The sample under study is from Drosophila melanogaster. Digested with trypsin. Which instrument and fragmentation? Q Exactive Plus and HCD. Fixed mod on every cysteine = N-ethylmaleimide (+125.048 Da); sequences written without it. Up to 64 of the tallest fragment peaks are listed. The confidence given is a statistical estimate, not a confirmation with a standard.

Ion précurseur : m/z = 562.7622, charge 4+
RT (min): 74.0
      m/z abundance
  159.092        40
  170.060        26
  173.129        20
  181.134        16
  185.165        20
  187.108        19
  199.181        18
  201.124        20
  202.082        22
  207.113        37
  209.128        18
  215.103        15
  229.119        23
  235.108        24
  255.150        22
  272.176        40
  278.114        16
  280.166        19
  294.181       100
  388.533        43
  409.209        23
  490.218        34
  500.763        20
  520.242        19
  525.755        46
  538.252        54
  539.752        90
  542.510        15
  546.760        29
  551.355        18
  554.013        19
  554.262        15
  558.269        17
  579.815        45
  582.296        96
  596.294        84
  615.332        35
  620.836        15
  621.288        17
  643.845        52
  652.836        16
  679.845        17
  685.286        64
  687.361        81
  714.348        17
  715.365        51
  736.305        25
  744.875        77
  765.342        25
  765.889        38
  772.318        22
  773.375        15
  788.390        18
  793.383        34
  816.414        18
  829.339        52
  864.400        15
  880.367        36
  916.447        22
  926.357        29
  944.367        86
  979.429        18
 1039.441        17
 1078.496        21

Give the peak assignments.
294.18  y2
409.21  y3
538.25  y4
685.29  y5
772.32  y6
829.34  y7
944.37  y8
235.11  b2
736.31  b7
864.40  b8
979.43  b9
490.22  b9++
1078.50  b10
539.75  b10++
596.29  b11++
652.84  b12++
520.24  y4-H2O
621.29  y5-CH4SO
765.34  y7-CH4SO
880.37  y8-CH4SO
926.36  y8-H2O
1039.44  y9-H2O
773.38  b15-H2O++
207.11  a2
546.76  parent-CH4SO++++
187.11  internal-DV-CO
201.12  internal-ID-CO
215.10  internal-DV
229.12  internal-ID

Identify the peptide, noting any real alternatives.
YAGHGSYKDVIIDGSM(+15.99)EDFK
Confidence: confident

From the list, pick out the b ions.
b2, b7, b8, b9, b10, b11 and b12.

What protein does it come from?
EG:22E5.5 protein (EG:22E5.5, Q7K7B5), residues 583 to 602 (shared; other genes: 1).